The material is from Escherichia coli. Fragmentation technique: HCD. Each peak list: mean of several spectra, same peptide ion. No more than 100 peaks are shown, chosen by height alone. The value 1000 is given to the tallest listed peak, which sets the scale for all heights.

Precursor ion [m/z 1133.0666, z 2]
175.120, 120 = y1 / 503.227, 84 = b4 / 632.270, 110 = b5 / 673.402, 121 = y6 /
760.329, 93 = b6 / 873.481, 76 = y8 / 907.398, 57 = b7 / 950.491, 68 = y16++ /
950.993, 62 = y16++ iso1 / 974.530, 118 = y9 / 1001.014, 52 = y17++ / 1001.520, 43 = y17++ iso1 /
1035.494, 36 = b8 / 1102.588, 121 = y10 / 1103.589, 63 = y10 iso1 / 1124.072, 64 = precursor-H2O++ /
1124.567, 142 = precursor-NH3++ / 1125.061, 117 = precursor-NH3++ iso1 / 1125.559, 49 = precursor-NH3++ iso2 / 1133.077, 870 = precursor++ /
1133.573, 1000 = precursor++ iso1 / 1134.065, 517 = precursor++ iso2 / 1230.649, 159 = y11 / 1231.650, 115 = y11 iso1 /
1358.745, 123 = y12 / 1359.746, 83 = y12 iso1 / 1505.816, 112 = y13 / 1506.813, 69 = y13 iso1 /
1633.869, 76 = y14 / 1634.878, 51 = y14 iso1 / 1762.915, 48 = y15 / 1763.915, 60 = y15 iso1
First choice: YTTHEQFKQQTAESQAVIR (0.99)
PTMs: none; Chemical formula: C98H153N29O33; Monoisotopic mass: 2264.1186 Da; Explained intensity: 100%; Residues whose order the peaks leave open: Y1-T2, A12-E13, S14-I18